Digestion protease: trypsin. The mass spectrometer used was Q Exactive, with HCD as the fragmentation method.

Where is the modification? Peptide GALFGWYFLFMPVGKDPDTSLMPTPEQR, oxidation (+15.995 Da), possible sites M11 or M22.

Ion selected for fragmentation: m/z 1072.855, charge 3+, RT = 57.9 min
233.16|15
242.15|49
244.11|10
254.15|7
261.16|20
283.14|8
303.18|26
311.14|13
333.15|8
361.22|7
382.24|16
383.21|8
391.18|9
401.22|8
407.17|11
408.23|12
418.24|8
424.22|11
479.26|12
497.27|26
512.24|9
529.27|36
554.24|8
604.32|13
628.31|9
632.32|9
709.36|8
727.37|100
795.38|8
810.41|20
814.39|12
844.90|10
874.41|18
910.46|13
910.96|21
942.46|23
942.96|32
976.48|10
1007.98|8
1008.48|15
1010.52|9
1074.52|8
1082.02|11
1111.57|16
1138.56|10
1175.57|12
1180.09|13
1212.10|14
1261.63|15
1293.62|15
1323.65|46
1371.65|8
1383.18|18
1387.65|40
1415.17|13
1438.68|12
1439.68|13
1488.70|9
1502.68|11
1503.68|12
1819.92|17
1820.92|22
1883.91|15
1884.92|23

M22 fits y7 at 874.41, y12 at 1387.65 and y17 at 1883.91; the alternative, M11, fails to. So it is M22: GALFGWYFLFMPVGKDPDTSLM[Oxidation]PTPEQR.

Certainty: 0.99
Fragment assignments: b3 = 242.15, int(PVG) = 254.15, y2 = 303.18, int(PVGK) = 382.24, int(FGW) = 391.18, int(GWY) = 407.17, int(FLF) = 408.23, int(YFL) = 424.22, int(PVGKD) = 497.27, y4-NH3 = 512.24, y4 = 529.27, int(FGWY) = 554.24, a6 = 604.32, b6 = 632.32, y6-H2O = 709.36, y6 = 727.37, b7 = 795.38, y7-CH4SO = 810.41, y7 = 874.41, y18^2 = 1007.98, y18^2 iso1 = 1008.48, y9-CH4SO = 1010.52, y9 = 1074.52, y10-CH4SO = 1111.57, y10 = 1175.57, y12-CH4SO = 1323.65, y12 = 1387.65, y13-CH4SO = 1438.68, y13-CH4SO iso1 = 1439.68, y13 = 1502.68, y13 iso1 = 1503.68, y17-CH4SO = 1819.92, y17-CH4SO iso1 = 1820.92, y17 = 1883.91, y17 iso1 = 1884.92